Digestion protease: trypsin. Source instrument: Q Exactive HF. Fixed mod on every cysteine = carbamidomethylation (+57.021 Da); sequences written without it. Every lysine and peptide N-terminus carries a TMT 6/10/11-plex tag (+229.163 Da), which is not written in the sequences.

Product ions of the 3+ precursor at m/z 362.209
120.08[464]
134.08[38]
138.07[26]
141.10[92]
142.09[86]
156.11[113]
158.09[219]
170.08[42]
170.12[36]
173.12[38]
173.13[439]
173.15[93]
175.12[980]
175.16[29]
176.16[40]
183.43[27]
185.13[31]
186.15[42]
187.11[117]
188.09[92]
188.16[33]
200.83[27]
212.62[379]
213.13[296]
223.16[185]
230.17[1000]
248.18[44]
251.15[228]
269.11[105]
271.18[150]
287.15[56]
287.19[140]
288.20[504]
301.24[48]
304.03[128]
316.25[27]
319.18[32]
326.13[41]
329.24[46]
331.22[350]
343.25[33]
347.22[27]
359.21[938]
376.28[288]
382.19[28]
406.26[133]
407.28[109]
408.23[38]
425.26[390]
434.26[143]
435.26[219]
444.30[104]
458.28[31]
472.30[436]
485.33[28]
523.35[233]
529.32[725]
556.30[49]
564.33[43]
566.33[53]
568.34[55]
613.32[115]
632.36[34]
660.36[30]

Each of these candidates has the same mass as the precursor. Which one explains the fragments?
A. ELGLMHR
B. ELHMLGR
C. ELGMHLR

Pick C, ELGMHLR.

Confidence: secure
Ions assigned: [(175.12, "y1"), (288.20, "y2"), (425.26, "y3"), (213.13, "y3++"), (556.30, "y4"), (613.32, "y5"), (359.21, "b1"), (472.30, "b2"), (529.32, "b3"), (660.36, "b4"), (158.09, "y1-NH3"), (271.18, "y2-NH3"), (408.23, "y3-NH3"), (331.22, "a1"), (444.30, "a2"), (632.36, "a4"), (223.16, "HL-CO internal"), (251.15, "HL internal"), (269.11, "MH internal"), (326.13, "GMH internal"), (382.19, "MHL internal"), (230.17, "intact tag")]